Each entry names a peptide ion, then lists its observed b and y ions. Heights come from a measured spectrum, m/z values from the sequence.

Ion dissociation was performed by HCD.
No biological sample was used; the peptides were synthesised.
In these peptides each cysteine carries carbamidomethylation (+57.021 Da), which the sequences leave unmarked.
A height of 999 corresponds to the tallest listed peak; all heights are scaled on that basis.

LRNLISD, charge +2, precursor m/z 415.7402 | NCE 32
(134.045, 420) = y1
(221.077, 669) = y2
(249.163, 20) = b4²⁺
(270.192, 60) = b2
(349.221, 40) = b6²⁺
(384.235, 430) = b3
(497.319, 999) = b4
(610.404, 480) = b5
(697.436, 80) = b6

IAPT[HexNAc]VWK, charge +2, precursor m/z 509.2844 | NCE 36
(147.113, 110) = y1
(185.128, 330) = b2
(282.181, 10) = b3
(333.192, 999) = y2
(432.261, 320) = y3
(833.440, 60) = y5

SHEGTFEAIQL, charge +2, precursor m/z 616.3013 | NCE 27
(132.102, 60) = y1
(225.098, 30) = b2
(260.160, 320) = y2
(354.141, 20) = b3
(373.245, 30) = y3
(394.664, 60) = b7²⁺
(430.183, 240) = b8²⁺
(486.725, 70) = b9²⁺
(512.210, 30) = b5
(550.754, 30) = b10²⁺
(659.278, 50) = b6
(788.321, 210) = b7
(859.358, 999) = b8
(972.442, 649) = b9
(1100.501, 80) = b10